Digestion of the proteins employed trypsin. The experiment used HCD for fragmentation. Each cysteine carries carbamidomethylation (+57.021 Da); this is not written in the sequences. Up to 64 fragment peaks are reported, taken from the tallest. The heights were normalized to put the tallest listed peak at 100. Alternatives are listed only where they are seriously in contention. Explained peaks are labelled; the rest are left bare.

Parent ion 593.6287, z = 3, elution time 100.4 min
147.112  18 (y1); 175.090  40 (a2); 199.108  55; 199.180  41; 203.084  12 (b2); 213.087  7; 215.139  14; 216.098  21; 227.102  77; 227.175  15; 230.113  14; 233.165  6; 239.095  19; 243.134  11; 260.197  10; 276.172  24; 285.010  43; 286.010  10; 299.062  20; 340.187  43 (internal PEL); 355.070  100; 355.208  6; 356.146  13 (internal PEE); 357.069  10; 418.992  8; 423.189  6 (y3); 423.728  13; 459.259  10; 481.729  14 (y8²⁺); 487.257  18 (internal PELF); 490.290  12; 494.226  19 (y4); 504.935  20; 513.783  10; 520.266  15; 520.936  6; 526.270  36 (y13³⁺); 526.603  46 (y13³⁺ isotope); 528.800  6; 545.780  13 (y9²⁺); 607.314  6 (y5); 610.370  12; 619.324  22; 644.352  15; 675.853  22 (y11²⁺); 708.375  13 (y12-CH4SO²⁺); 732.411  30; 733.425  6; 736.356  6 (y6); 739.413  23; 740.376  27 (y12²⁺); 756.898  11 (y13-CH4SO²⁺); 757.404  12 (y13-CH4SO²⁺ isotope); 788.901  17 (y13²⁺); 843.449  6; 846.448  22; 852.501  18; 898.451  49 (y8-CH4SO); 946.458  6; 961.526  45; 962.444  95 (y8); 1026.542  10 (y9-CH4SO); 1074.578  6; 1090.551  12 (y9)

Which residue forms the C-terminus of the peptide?
Lysine, i.e. K.

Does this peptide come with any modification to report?
Yes. On the peptide: oxidation on M13.

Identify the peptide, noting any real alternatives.
AMPELFKPEEIAM(+15.99)EK
Confidence: 99%
Runners-up: none